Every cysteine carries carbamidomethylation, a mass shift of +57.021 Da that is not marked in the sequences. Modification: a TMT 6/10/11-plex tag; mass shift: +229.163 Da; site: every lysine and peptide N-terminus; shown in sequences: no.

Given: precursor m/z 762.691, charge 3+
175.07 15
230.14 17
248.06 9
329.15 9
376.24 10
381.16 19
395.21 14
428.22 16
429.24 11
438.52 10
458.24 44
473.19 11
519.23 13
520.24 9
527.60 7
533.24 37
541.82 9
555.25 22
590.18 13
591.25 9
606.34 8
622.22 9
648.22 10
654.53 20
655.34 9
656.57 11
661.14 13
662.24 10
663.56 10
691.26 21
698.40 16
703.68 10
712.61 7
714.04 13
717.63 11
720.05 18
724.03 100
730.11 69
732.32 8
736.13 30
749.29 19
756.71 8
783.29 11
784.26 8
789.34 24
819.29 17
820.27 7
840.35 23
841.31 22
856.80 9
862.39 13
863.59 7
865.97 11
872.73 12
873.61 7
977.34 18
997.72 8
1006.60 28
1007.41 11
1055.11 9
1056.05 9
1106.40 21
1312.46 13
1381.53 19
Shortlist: {"VEPPHSS[Phospho]HEDLTDGLSTR": "moderate, 70%", "VEPPHS[Phospho]SHEDLTDGLSTR": "very weak, 30%"}
From protein: Transmembrane protein 94 (TMEM94, Q12767) | Observed mass: 2285.051 Da
Interpreted peaks (first sequence): precursor-H3PO4³⁺ = 730.11 | b2 = 458.24 | y5 = 533.24 | b5 = 789.34 | b3 = 555.25 | y10 = 1106.40 | y7 = 749.29 | y9 = 977.34 | y1 = 175.07 | b5²⁺ = 395.21 | y8 = 862.39 | y16-H3PO4²⁺ = 865.97 | b7-H3PO4²⁺ = 473.19 | b10-H2O²⁺ = 703.68 | y6 = 648.22 | y11²⁺ = 622.22 | b14-H3PO4²⁺ = 856.80 | b8-H3PO4²⁺ = 541.82 | b1 = 329.15 | b9-H3PO4²⁺ = 606.34 | precursor-H2O³⁺ = 756.71 | y7-NH3 = 732.32 | y8 isotope = 863.59 | b10²⁺ = 712.61

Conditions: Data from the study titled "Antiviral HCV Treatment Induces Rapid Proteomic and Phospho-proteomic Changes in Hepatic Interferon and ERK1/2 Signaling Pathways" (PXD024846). Species sampled: Homo sapiens. Sample details: material: liver biopsy; clinical group: chronic hepatitis C virus infection; treatment: before and after direct-acting antiviral therapy mixed in TMT plex. Which instrument? Orbitrap Fusion. Fragment masses are of low resolution, good to about 0.5 m/z.